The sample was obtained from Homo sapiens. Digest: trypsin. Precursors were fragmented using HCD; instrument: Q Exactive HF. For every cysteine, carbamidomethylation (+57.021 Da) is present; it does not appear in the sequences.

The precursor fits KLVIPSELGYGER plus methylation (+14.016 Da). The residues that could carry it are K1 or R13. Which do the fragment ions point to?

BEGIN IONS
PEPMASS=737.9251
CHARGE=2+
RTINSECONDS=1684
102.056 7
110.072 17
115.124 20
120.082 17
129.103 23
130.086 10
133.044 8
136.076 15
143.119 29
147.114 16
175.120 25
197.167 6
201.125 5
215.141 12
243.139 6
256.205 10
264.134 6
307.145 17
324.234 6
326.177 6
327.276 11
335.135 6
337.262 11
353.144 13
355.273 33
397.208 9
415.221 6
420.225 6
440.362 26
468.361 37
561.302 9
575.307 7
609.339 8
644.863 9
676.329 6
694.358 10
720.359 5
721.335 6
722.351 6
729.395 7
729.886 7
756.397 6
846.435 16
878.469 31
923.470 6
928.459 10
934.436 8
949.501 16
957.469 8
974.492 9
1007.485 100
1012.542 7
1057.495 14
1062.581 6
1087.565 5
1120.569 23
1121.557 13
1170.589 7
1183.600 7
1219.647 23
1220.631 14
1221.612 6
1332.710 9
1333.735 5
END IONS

K[Methyl]LVIPSELGYGER, modified at K1. b3 at 355.273, b4 at 468.361 and y9 at 1007.485: consistent with K1, not with R13.

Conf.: fairly high
Peaks accounted for: imm(E) at 102.056, a1 at 115.124, imm(Y) at 136.076, y1 at 175.120, b2 at 256.205, a3 at 327.276, b3-H2O at 337.262, b3 at 355.273, a4 at 440.362, b4 at 468.361, y6 at 694.358, p-NH3^2+ at 729.395, y9 at 1007.485, y10 at 1120.569, y11 at 1219.647, y12 at 1332.710